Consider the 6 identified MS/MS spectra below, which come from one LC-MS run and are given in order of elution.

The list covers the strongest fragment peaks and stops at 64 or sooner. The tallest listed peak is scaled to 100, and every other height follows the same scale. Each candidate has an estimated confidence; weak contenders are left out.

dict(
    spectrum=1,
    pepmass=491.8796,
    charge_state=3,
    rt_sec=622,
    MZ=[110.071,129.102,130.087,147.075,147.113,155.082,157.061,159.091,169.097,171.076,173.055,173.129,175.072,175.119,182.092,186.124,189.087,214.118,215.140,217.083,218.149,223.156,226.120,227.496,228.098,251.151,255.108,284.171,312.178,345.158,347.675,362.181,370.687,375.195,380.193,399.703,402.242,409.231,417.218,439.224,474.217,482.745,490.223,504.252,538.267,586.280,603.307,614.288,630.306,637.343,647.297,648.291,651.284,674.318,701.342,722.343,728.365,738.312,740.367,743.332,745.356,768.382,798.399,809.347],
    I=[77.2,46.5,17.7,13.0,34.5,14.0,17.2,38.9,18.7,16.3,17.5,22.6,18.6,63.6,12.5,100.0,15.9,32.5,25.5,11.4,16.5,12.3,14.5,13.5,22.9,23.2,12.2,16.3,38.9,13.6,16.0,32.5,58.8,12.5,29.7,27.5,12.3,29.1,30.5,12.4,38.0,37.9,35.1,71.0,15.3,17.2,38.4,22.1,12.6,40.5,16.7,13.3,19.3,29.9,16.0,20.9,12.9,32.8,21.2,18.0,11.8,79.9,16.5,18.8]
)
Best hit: QAWESEEDSQHK [90%]
Error: +0.1 ppm; Order taken from the database: Q1-E6, D8-Q10
Peak assignments:
H immonium: 110.07
y1-H2O: 129.10
W immonium: 159.09
y1: 147.11
y5: 614.29
y6: 743.33
y1-NH3: 130.09
y2: 284.17
b2-H2O: 182.09
Probable second peptide in the scan: NVMVEPHR [z=2] - y1 175.12, b2 214.12, y2 312.18, b3 345.16, y3 409.23, y5 637.34, y6 768.38

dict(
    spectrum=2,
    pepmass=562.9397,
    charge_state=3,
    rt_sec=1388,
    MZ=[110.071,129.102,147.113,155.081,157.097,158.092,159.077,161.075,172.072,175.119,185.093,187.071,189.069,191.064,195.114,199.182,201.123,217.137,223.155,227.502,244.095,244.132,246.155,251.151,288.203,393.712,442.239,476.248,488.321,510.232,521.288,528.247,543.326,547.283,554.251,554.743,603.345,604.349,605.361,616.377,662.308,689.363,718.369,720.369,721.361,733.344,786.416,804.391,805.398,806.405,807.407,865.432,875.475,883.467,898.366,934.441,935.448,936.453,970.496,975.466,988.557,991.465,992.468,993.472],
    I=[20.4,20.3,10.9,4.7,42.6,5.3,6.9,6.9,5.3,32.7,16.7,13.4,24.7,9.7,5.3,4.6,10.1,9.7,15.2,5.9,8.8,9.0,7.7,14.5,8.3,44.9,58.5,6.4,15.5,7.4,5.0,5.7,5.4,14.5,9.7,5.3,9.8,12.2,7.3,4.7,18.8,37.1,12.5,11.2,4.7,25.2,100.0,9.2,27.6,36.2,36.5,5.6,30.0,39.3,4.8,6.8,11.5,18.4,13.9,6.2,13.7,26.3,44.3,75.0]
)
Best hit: EAQQALGNAAADATEAR [90%]
Error: +0.2 ppm; Order taken from the database: E1-A5, L6-A9, T14-E15
Peak assignments:
y1: 175.12
y7: 733.34
y6: 662.31
b10-H2O: 936.45
y5: 547.28
y8: 804.39
y2: 246.16
b5-H2O: 510.23
y4: 476.25
b5: 528.25
b9-H2O: 865.43
y1-NH3: 158.09
Probable second peptide in the scan: MGESDDSILR [z=2] - b2 189.07, y2 288.20, y4 488.32, y5 603.35, y6 718.37, y8 934.44, y9 991.47

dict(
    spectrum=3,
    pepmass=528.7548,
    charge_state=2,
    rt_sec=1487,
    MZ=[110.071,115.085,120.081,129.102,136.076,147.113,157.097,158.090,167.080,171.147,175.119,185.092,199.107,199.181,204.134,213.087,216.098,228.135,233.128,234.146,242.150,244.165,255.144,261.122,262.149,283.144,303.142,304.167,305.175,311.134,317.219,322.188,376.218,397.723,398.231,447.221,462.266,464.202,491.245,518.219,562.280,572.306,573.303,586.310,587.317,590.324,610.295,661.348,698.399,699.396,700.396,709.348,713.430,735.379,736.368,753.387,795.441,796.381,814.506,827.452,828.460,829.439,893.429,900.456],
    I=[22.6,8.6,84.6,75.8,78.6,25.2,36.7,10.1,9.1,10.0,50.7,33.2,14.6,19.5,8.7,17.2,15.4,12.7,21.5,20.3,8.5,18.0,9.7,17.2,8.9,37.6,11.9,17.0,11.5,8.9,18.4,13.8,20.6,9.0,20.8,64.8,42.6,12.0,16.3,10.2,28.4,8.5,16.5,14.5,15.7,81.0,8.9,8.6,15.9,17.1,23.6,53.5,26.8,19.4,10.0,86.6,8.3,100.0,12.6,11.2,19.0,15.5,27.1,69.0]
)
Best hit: YPSFADAASK [99%]
Error: +2.5 ppm; Order taken from the database: none
Peak assignments:
y8: 796.38
F immonium: 120.08
Y immonium: 136.08
y1-H2O: 129.10
y9 2+: 447.22
y7: 709.35
y6: 562.28
y9: 893.43
y1: 147.11
a2: 233.13
y4: 376.22
y2: 234.15
b2: 261.12
y5: 491.25

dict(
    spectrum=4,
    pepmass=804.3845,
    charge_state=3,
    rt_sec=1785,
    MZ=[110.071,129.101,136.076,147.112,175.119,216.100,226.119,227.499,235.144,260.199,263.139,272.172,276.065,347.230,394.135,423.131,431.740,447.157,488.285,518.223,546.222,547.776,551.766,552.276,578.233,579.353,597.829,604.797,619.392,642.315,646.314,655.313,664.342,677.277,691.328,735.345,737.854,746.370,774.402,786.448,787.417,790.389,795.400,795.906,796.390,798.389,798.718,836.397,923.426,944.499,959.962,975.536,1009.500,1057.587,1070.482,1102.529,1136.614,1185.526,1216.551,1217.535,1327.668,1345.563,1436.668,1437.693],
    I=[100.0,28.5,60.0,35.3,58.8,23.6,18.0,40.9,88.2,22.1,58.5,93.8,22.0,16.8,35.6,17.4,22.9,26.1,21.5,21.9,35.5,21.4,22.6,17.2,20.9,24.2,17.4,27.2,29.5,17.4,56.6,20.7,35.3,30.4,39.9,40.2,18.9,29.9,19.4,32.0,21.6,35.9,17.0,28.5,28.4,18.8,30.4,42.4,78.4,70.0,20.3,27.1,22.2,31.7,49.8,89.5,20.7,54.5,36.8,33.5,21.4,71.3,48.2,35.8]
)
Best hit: EQHVEHQEAEHLGLQLEQEK [90%]
Error: -8.1 ppm; Order taken from the database: E1-E10, G13-L14, Q15-E19
Peak assignments:
H immonium: 110.07
y8: 944.50
b9-H2O: 1070.48
y1: 147.11
b10: 1217.54
y9: 1057.59
precursor-NH3 3+: 798.72
y1-H2O: 129.10
y6: 774.40
precursor-H2O 3+: 798.39
y10 2+: 597.83
Probable second peptide in the scan: VYC(+57.02)DFSTGETC(+57.02)IR [z=2] - y1 175.12, b2 263.14, y6 735.35, y7 836.40, y8 923.43, y10 1185.53

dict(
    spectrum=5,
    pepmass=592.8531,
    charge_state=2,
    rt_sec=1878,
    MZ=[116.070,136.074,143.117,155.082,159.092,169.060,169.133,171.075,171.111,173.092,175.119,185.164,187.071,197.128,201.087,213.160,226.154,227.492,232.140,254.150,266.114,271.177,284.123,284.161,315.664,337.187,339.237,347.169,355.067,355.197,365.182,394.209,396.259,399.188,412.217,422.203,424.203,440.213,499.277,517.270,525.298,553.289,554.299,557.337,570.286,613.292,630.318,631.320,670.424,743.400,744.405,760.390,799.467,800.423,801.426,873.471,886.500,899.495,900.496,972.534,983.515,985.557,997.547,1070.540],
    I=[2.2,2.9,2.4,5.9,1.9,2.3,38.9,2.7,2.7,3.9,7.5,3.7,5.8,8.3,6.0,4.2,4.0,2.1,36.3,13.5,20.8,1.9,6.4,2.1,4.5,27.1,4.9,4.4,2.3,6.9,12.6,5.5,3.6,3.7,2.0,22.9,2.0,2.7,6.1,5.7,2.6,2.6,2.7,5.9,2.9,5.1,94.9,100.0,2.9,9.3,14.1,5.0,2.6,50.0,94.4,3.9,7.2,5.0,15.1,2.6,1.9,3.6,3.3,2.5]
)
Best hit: LVVISVSPQSR [90%]
Error: -0.7 ppm; Order taken from the database: L1-V2, V6-S10
Peak assignments:
y6 2+: 337.19
y1: 175.12
y7: 760.39
b2: 213.16
y8: 873.47
a2: 185.16
y9: 972.53

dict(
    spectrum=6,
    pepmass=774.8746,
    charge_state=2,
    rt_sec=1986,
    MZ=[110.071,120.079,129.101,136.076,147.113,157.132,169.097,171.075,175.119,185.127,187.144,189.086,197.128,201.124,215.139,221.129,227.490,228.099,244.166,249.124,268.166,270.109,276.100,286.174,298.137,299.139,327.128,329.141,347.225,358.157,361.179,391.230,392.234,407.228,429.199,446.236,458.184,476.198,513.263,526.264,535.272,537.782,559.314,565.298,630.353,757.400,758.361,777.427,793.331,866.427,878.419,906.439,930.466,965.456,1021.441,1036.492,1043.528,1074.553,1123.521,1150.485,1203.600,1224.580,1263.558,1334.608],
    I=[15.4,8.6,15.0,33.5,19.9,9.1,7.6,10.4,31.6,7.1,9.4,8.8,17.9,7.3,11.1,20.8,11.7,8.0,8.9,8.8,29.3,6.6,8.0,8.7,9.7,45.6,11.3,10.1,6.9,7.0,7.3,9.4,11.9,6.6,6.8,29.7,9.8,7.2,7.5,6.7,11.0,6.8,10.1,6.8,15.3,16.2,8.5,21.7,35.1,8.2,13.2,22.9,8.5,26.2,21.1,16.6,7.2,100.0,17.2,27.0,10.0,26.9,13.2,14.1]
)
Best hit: ITALEDISTEDADR [99%]
Error: +2.0 ppm; Order taken from the database: I1-T2, D6-I7, S8-D11, A12-D13
Peak assignments:
y7: 793.33
y1: 175.12
b3-H2O: 268.17
y10: 1150.49
y9: 1021.44
b2-H2O: 197.13
y12: 1334.61
y11: 1263.56
b2: 215.14
a2: 187.14
b3: 286.17
y3: 361.18
int. LED: 358.16
int. ALED: 429.20

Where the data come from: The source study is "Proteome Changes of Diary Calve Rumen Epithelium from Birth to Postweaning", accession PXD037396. This one is from Bos taurus. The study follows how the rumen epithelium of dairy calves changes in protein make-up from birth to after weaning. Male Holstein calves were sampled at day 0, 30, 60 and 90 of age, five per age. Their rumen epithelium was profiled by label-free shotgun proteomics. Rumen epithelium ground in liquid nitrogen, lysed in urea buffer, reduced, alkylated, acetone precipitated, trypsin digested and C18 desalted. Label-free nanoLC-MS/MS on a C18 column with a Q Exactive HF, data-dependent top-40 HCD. Sample details: strain: Holstein; material: rumen epithelium. Proteolytic enzyme: trypsin. Mass spectrometer Q Exactive HF, fragmentation HCD.